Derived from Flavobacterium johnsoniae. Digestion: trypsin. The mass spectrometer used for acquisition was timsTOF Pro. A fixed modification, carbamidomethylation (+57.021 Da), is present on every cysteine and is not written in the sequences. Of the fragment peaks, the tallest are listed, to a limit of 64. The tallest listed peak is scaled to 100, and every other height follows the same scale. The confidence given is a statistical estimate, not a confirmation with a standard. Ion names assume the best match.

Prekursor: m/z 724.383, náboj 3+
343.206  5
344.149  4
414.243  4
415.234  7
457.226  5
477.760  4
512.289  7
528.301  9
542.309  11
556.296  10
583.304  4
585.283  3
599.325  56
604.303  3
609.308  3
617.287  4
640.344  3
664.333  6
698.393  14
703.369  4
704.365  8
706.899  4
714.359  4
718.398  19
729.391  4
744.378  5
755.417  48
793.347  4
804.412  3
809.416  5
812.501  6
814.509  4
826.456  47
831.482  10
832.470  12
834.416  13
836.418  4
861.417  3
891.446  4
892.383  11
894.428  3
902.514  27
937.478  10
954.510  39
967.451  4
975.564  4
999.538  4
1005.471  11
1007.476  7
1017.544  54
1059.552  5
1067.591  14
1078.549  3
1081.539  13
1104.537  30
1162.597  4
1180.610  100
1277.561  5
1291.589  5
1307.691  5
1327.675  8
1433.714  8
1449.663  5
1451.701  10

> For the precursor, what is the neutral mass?
2170.127 Da, the result of (m/z minus 1.00728) times 3.

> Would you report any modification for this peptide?
No, none to report.

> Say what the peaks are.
{"343.206": "y3", "414.243": "y4", "542.309": "y5", "599.325": "y6", "698.393": "y7", "755.417": "y8", "826.456": "y9", "954.510": "y10", "477.760": "y10²⁺", "1067.591": "y11", "457.226": "b4", "556.296": "b5", "703.369": "b6", "834.416": "b7", "1005.471": "b9", "1104.537": "b10", "809.416": "y9-NH3", "937.478": "y10-NH3", "1327.675": "b12-H2O", "528.301": "a5"}

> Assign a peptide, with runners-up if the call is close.
LVDEVFMGNVIQAGVGQAPAR, probability 99%

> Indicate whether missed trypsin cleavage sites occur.
There are none.

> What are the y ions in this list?
y3, y4, y5, y6, y7, y8, y9, y10 and y11.

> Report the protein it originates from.
acetyl-CoA C-acetyltransferase (BKM63_22260, A0A1J7CIY0), residues 48 to 68; number of other genes with the same peptide: 1.